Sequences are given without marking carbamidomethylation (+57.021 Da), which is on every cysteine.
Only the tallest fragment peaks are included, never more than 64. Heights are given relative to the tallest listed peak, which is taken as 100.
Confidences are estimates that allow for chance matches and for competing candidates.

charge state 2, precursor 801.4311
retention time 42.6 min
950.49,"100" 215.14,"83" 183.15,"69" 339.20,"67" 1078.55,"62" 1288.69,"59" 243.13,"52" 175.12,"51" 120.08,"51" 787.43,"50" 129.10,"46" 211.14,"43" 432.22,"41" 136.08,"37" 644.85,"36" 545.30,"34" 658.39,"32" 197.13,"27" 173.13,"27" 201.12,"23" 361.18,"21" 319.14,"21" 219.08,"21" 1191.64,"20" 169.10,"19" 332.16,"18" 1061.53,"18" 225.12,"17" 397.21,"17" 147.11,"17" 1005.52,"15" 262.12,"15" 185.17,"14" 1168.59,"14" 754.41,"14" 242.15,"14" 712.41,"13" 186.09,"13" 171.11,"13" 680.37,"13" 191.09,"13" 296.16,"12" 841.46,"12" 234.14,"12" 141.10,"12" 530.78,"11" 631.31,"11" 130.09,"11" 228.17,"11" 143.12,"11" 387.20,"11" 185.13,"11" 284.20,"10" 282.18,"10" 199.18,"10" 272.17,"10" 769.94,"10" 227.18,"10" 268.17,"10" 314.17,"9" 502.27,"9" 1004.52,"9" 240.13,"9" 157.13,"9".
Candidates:
1) EIAPLQYEIIAGER | 0.99
Modified residues: none
Mass error: +1.0 ppm
Explained intensity: 67%
Backbone bonds with an ion: 11 of 13
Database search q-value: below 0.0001
Protein match: Probable chromosome-partitioning protein ParB (VSAL_I3067, B6EHU5)
Organism: Aliivibrio salmonicida
Measured neutral mass: 1600.848 Da
Residues the ladder does not order: E1-I2, G12-E13
Annotated peaks:
  136.08 immonium Y
  141.10 int AP-CO
  157.13 int IA-CO
  169.10 int AP
  175.12 y(1)
  183.15 int PL-CO
  185.13 int IA
  199.18 int II-CO
  211.14 int PL
  215.14 a(2)
  225.12 b(2)-H2O
  227.18 int II
  242.15 int LQ
  243.13 b(2)
  282.18 int IAP
  296.16 b(3)-H2O
  314.17 b(3)
  339.20 int PLQ
  361.18 y(3)
  432.22 y(4)
  502.27 int PLQY
  530.78 y(9)-H2O^2
  545.30 y(5)
  631.31 int PLQYE
  644.85 y(11)^2
  658.39 y(6)
  680.37 y(12)^2
  787.43 y(7)
  950.49 y(8)
  1061.53 y(9)-NH3
  1078.55 y(9)
  1191.64 y(10)
  1288.69 y(11)

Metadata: Biological source: Aliivibrio salmonicida LFI1238. Sample details: strain: LFI1238; medium: minimal medium with 1% beta-chitin as sole carbon source; time: mid-exponential phase. Digestion: trypsin. Fragment spectra were generated by HCD and measured on Q Exactive.